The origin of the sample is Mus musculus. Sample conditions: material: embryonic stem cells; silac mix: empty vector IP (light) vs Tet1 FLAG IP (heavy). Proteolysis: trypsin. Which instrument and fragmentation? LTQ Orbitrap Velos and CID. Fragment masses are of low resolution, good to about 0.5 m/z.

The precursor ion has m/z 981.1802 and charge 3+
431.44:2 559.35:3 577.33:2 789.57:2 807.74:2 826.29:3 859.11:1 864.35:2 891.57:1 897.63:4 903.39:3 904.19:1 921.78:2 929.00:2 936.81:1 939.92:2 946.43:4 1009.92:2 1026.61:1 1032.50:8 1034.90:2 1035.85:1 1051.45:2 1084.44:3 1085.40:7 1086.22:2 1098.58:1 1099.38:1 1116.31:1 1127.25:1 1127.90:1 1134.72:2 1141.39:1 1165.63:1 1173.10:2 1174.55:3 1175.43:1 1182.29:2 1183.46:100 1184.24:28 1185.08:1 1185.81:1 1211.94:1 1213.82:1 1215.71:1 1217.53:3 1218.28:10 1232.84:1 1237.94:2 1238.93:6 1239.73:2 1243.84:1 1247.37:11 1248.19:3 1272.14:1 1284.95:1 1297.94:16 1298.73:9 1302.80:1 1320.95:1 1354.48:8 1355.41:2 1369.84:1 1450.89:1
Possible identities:
1. SFLTQPVTLLDIYTHWQQTSELGQK(+8) 99%
Modifications: a heavy SILAC label on K25; Share of listed intensity explained: 51%; Protein: Treacle protein (Tcof1, O08784); Protein positions: 38-62; Species: Mus musculus
Assigned peaks:
ion	m/z
y15++	921.78
y17++ +LL	1034.90
y18++ +T	1085.40
y20++ +PV	1183.46
y21++ +Q	1247.37
y22++ +T	1297.94
y23++ +L	1354.48
y23+++	903.39
b5-H2O	559.35